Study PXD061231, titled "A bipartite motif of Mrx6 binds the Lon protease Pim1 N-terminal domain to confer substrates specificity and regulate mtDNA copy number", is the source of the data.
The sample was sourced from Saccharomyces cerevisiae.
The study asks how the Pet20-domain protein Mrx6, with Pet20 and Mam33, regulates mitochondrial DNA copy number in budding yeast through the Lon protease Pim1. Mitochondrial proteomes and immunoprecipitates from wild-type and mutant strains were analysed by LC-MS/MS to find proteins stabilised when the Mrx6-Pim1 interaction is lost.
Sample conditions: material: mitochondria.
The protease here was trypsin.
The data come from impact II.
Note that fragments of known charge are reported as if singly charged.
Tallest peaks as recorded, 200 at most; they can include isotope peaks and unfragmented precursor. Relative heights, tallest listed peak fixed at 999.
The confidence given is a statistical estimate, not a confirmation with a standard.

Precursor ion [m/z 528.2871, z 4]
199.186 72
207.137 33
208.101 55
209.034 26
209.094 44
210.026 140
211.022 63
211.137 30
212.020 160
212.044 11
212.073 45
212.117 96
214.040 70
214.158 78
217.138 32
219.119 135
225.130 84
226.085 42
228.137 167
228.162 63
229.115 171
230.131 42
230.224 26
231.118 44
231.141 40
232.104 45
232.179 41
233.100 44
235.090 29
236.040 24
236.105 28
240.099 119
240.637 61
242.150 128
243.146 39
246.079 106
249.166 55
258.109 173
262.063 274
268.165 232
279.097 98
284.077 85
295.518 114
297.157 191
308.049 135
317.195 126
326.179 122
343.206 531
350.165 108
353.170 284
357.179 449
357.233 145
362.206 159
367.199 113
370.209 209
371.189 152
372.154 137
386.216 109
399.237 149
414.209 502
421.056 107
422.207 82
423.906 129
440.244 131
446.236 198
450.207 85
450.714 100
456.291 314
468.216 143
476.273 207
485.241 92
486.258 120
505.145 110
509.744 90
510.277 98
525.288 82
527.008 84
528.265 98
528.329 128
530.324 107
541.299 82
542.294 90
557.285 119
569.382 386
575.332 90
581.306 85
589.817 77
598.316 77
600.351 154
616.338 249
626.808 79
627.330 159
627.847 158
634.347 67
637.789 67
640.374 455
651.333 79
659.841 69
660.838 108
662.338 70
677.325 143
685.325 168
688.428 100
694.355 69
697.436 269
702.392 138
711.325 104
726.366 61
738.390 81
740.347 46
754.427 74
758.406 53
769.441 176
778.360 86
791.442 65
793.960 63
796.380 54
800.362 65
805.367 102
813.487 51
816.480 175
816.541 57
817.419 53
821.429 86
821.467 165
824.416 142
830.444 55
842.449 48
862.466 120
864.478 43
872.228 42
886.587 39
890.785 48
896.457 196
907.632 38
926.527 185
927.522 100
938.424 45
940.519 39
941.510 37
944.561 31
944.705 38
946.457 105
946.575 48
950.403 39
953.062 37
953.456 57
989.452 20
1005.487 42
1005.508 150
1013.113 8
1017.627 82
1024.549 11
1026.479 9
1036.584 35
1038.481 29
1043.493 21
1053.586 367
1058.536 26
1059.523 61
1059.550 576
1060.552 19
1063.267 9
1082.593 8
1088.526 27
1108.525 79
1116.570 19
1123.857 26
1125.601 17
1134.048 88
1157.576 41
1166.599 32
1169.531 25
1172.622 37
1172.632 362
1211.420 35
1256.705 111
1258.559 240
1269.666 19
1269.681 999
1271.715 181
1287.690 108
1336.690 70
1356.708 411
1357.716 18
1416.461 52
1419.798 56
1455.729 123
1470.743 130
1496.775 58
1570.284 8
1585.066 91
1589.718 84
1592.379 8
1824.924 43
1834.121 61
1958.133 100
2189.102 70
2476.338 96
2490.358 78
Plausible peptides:
1) RQELLNSPLIEDRNVGEK [0.90]
Modifications: none; Elemental formula: C89H152N28O31; Monoisotopic mass: 2109.1178 Da; Precursor mass error: +0.7 ppm; Share of listed intensity explained: 20%; Backbone bonds with an ion: 9 of 17; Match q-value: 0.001; Source protein: DNA-directed RNA polymerase, mitochondrial (RPO41, P13433); Residues: 1275-1292
Fragment ions: 702.392 y6 | 817.419 y7 | 946.457 y8 | 1059.550 y9 | 1172.632 y10 | 1269.681 y11 | 423.906 y11^3+ | 1356.708 y12 | 1470.743 y13 | 414.209 b3 | 640.374 b5 | 754.427 b6 | 510.277 b4-NH3 | 824.416 b7-NH3 | 386.216 a3 | 1060.552 y9 isotope | 1357.716 y12 isotope